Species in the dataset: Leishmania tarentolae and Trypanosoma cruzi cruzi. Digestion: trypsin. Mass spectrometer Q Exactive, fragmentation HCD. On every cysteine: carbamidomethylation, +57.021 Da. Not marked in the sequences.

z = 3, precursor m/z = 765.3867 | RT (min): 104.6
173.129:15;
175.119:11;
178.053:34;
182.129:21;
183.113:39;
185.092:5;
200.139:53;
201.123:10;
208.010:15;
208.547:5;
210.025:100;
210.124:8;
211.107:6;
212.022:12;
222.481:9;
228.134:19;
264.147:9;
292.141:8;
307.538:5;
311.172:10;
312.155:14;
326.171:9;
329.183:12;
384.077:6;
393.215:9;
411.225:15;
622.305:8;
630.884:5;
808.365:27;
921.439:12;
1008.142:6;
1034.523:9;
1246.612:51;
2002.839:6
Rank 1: QVTVIDTPGHPDLIGETASGMR (good, 90%)
Monoisotopic mass: 2293.1372 Da
Cleavages seen: 8 of 21
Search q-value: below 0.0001
From protein: Small nuclear ribonucleoprotein component-like protein (LtaPh_3223800, A0A640KRB5)
Organism: Leishmania tarentolae
Measured neutral mass: 2293.138 Da
Residues the ladder does not order: Q1-V2, V4-H10, P11-D12, G15-E16, T17-M21
Fragment ions:
173.129:15 <VT-28 internal>;
175.119:11 <y1>;
178.053:34 <?>;
182.129:21 <?>;
183.113:39 <VT-18 internal>;
185.092:5 <?>;
200.139:53 <a2>;
201.123:10 <VT internal>;
208.010:15 <?>;
208.547:5 <?>;
210.025:100 <?>;
210.124:8 <b2-18>;
211.107:6 <b2-17>;
212.022:12 <?>;
222.481:9 <?>;
228.134:19 <b2>;
264.147:9 <?>;
292.141:8 <PGH internal>;
307.538:5 <?>;
311.172:10 <b3-18>;
312.155:14 <b3-17>;
326.171:9 <PDL internal>;
329.183:12 <b3>;
384.077:6 <?>;
393.215:9 <?>;
411.225:15 <b4-17>;
622.305:8 <y6>;
630.884:5 <?>;
808.365:27 <y8>;
921.439:12 <y9>;
1008.142:6 <?>;
1034.523:9 <y10>;
1246.612:51 <y12>;
2002.839:6 <?>